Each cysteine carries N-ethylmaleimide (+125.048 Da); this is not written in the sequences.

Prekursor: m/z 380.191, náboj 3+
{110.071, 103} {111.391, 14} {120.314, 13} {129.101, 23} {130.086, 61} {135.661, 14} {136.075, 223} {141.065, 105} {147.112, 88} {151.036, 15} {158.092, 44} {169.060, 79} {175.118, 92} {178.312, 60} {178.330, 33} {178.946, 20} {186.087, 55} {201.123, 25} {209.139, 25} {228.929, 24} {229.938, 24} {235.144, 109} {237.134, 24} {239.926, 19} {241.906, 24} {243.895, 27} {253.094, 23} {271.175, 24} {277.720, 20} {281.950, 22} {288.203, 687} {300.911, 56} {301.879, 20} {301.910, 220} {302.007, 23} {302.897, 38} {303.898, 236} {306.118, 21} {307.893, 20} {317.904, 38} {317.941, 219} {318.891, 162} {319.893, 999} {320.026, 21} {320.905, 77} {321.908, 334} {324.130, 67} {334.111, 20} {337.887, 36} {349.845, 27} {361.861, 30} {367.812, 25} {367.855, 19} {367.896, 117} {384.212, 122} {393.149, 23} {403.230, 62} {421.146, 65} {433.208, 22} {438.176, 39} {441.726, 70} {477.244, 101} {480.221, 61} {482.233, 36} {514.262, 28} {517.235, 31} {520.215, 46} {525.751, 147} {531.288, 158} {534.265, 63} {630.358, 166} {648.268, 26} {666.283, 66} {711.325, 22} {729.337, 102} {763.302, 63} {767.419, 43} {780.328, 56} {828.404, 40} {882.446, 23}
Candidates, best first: {"ANADHVQDIR": "high, 99%"}
Modifications: none | Formula: C46H75N17O17 | Calculated mass: 1137.5527 Da | Observed mass: 1137.551 Da | Residues the ladder does not order: none
Peak identities: {"288.203": "y2", "630.358": "y5", "531.288": "y4", "525.751": "y9-NH3^2+", "384.212": "y6^2+", "110.071": "immonium H", "477.244": "y8^2+", "175.118": "y1", "169.060": "b2-NH3", "441.726": "y7^2+", "324.130": "ADH internal", "534.265": "y9^2+", "403.230": "y3", "480.221": "DHVQ internal", "186.087": "b2", "158.092": "a2", "767.419": "y6", "438.176": "NADH internal", "514.262": "y4-NH3", "271.175": "y2-NH3", "882.446": "y7", "433.208": "y7-NH3^2+"}

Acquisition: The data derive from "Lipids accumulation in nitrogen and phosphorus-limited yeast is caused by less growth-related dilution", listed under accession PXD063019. Species listed for the study: Yarrowia lipolytica and Rhodotorula toruloides. Recorded for this sample: strain: IFO0880; material: cells; method: label-free data-dependent acquisition, Orbitrap Fusion Lumos. Proteolysis: trypsin. How were the ions fragmented? By HCD.